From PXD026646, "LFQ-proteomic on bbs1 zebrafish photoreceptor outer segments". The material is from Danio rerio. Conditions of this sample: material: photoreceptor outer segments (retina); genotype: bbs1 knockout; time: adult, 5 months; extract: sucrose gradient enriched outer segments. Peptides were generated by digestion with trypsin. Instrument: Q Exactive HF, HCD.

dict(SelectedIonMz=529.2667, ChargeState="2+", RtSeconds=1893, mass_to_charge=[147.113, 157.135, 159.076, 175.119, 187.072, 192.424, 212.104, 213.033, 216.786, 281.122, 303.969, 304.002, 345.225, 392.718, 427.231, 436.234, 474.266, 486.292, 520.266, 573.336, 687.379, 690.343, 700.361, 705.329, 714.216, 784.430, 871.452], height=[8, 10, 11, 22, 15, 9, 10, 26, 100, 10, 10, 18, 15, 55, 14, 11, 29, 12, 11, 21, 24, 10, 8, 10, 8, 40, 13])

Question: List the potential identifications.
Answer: ADSPNVEGIR (99%)

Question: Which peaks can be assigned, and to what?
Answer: y(1) = 175.119; y(3) = 345.225; y(4) = 474.266; y(5) = 573.336; y(6) = 687.379; y(7) = 784.430; y(7)++ = 392.718; y(8)++ = 436.234; b(2) = 187.072; y(8)-H2O++ = 427.231; a(2) = 159.076; p-H2O++ = 520.266; internal PN = 212.104

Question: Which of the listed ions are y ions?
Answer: y1, y3, y4, y5, y6, y7 and y8.

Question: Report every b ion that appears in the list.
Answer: b2.

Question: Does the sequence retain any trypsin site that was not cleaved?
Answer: No missed cleavages.